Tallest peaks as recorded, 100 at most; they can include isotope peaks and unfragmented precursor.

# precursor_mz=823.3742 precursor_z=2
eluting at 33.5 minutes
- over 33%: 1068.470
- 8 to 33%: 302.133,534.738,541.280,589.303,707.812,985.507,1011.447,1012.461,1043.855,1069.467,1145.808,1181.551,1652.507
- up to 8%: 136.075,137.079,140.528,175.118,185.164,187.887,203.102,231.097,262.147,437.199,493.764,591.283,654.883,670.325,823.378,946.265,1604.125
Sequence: TEAYLGPEDEAAHSR
Conf.: confident
Chemical formula: C69H104N20O27; Precursor error: -2.5 ppm; Matched intensity: 72%; Observed mass: 1644.734 Da
Ions assigned: [(1068.470, "y10"), (1069.467, "y10 13C"), (1011.447, "y9"), (302.133, "b3"), (534.738, "y10²⁺"), (1181.551, "y11"), (541.280, "y5"), (670.325, "y6"), (591.283, "y11²⁺"), (823.378, "p²⁺"), (231.097, "b2"), (203.102, "a2"), (175.118, "y1"), (262.147, "y2"), (136.075, "imm(Y)")]

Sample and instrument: The biological source of the sample is Homo sapiens. Fragmentation | HCD.